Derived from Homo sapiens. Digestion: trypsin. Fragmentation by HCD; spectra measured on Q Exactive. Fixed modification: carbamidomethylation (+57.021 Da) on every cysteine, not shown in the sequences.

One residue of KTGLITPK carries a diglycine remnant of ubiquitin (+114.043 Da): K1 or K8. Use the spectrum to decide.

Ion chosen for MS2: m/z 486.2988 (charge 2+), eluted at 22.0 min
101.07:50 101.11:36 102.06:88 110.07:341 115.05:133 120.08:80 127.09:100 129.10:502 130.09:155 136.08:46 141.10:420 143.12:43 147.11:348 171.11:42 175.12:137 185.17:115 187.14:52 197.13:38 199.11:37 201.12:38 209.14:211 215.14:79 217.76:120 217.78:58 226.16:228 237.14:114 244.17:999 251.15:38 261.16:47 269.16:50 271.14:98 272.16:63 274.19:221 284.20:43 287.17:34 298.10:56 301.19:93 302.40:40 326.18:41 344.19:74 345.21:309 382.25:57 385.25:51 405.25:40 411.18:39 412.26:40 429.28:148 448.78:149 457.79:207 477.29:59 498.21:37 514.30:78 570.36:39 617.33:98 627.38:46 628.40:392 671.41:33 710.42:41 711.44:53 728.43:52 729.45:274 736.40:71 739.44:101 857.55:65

Placement on K1 fits y1 at 147.11, y2 at 244.17 and y6 at 628.40; placement on K8 does not. The site is K1, that is, K(gg)TGLITPK.

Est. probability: 0.99
Assigned peaks: 147.11 (y1), 244.17 (y2), 345.21 (y3), 628.40 (y6), 729.45 (y7), 344.19 (b2), 514.30 (b4), 627.38 (b5), 728.43 (b6), 129.10 (y1-H2O), 130.09 (y1-NH3), 226.16 (y2-H2O), 711.44 (y7-H2O), 326.18 (b2-H2O), 710.42 (b6-H2O), 477.29 (precursor-H2O^2+), 272.16 (int TGL), 284.20 (int GLI), 385.25 (int TGLI), 101.11 (Imm-K)